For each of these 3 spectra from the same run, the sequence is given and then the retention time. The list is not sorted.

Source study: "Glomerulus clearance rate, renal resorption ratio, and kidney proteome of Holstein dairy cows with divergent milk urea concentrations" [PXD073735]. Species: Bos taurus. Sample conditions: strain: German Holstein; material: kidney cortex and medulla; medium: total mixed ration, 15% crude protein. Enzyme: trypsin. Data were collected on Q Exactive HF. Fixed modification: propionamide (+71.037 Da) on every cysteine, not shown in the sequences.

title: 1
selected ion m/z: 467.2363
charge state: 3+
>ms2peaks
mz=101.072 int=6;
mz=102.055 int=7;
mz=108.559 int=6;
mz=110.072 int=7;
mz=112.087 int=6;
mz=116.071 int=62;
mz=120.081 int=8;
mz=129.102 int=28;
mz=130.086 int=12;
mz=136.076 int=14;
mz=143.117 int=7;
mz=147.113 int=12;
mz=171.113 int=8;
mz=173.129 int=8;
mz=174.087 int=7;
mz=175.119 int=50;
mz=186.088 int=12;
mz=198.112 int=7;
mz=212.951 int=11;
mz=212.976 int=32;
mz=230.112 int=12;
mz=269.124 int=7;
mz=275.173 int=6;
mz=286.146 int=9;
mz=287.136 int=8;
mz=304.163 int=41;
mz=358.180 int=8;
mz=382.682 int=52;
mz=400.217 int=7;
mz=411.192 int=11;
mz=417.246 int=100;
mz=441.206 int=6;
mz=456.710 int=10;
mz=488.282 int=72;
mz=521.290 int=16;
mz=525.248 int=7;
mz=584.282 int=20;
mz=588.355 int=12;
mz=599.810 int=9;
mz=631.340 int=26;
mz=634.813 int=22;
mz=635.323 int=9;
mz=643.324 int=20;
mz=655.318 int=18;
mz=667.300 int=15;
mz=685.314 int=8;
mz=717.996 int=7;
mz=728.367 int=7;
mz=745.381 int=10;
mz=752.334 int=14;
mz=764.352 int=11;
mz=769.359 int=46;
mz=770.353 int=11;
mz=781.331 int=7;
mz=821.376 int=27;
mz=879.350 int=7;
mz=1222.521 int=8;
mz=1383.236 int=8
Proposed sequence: NSRPEANE[Methyl]ALER (confidence 90%)
Peak labels:
- y1, 175.12
- y2, 304.16
- y3, 417.25
- y4, 488.28
- y5, 631.34
- y6, 745.38
- y10++, 599.81
- y11++, 643.32
- b3, 358.18
- b5, 584.28
- b6, 655.32
- b7, 769.36
- b8++, 456.71
- y2-H2O, 286.15
- y2-NH3, 287.14
- y3-NH3, 400.22
- y6-NH3, 728.37
- y11-NH3++, 634.81
- b7-NH3, 752.33
- a2, 174.09
- int. AN, 186.09
- Imm-E, 102.06
- Imm-R-NH3, 112.09
Retention time: 19.0 min

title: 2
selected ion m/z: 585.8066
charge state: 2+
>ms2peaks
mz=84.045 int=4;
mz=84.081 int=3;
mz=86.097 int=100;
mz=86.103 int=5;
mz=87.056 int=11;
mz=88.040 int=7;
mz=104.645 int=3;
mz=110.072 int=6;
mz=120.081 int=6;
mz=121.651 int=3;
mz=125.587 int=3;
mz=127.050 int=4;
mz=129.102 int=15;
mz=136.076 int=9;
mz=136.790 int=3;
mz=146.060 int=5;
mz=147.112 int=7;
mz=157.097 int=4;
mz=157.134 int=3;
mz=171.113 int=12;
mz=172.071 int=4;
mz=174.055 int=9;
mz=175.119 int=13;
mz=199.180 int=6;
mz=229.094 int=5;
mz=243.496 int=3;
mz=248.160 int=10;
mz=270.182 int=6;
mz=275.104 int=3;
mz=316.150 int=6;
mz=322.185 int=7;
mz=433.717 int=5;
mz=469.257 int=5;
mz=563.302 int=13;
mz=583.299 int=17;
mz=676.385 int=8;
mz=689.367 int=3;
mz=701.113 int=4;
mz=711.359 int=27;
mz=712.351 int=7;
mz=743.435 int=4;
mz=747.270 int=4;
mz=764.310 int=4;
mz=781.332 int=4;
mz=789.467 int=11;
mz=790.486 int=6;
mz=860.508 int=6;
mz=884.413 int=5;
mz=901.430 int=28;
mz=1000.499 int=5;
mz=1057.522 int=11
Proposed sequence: LGVW[Trp->Kynurenin]QNFFR (confidence 90%)
Peak labels:
- y1, 175.12
- y2, 322.19
- y3, 469.26
- y4, 583.30
- y5, 711.36
- y6, 901.43
- y7, 1000.50
- y8, 1057.52
- b2, 171.11
- b3, 270.18
- y6-NH3, 884.41
- int. GV-CO, 129.10
- int. GV, 157.10
- Imm-Q-NH3, 84.05
- Imm-L/I, 86.10
- Imm-N, 87.06
- Imm-F, 120.08
Retention time: 66.3 min

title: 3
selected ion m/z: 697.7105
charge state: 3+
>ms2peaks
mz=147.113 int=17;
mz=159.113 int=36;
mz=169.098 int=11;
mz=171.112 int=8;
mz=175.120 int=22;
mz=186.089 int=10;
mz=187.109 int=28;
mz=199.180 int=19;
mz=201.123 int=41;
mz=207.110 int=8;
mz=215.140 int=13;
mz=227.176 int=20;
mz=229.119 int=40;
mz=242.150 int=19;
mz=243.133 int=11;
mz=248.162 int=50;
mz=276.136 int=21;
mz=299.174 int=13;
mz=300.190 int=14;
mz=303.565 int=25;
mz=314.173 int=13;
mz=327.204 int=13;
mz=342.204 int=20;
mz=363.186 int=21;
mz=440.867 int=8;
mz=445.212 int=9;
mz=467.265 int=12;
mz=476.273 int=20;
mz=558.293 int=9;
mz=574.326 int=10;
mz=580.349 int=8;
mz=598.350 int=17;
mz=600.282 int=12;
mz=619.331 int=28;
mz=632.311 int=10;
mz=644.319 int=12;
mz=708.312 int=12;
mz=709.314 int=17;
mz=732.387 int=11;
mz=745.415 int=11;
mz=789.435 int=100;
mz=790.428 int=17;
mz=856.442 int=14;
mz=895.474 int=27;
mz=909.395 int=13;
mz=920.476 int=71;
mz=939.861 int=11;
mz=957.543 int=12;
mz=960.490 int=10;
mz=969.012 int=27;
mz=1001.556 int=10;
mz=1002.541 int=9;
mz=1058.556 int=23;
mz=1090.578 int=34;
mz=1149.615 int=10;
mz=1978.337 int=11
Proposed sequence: SVIQGLFQQGLMGIE[Methyl]IDTK (confidence 90%)
Peak labels:
- y1, 147.11
- y2, 248.16
- y3, 363.19
- y4, 476.27
- y5, 619.33
- y7, 789.44
- y8, 920.48
- y10, 1090.58
- y18++, 1002.54
- b2, 187.11
- b3, 300.19
- b6, 598.35
- b7, 745.42
- b9, 1001.56
- b10, 1058.56
- b2-H2O, 169.10
- b5-H2O, 467.27
- b6-H2O, 580.35
- b8-NH3, 856.44
- a2, 159.11
- int. GL, 171.11
- int. QG, 186.09
- int. ID-CO, 201.12
- int. ID, 229.12
- int. IQ, 242.15
- int. FQ, 276.14
- int. IQG, 299.17
- int. GIE[Methyl], 314.17
- int. MGIE[Methyl], 445.21
Retention time: 81.4 min